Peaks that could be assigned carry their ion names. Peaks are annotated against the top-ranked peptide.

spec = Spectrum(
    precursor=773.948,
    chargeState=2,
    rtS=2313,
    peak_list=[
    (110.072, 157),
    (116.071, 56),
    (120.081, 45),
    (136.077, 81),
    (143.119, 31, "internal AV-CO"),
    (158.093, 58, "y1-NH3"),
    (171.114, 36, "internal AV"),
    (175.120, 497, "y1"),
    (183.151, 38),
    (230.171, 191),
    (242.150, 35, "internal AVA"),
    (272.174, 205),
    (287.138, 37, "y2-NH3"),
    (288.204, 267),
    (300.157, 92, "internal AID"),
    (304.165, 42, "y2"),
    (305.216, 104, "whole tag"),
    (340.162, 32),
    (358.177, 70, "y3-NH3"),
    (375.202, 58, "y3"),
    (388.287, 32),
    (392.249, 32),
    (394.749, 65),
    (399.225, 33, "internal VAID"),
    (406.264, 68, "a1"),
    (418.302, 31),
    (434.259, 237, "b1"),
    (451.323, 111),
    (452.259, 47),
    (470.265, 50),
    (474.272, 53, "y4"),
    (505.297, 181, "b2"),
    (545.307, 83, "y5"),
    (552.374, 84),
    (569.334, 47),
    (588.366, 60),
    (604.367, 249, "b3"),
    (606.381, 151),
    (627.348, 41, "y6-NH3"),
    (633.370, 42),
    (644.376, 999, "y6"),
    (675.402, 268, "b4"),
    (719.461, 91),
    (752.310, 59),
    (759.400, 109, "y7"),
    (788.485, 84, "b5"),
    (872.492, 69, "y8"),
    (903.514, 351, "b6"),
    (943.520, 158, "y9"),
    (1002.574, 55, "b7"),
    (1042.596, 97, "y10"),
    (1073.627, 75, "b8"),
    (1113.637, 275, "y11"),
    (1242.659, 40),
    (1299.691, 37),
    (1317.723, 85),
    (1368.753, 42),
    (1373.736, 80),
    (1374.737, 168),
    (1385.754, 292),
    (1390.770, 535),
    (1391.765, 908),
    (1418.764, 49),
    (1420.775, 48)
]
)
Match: (+304.21)-EAVAIDVAVAER (near certain, 99%)
PTMs: a TMTpro tag on the N-terminus | Elemental formula: C61[13C]7H116N16[15N]2O22 | Taxon: Mus musculus | Residues whose order the peaks leave open: none

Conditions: The sample is from Mus musculus. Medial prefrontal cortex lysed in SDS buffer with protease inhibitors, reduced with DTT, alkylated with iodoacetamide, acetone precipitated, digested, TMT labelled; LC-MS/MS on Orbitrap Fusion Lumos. The sample: material: medial prefrontal cortex. Cleaved with trypsin. Data were collected on Orbitrap Fusion Lumos.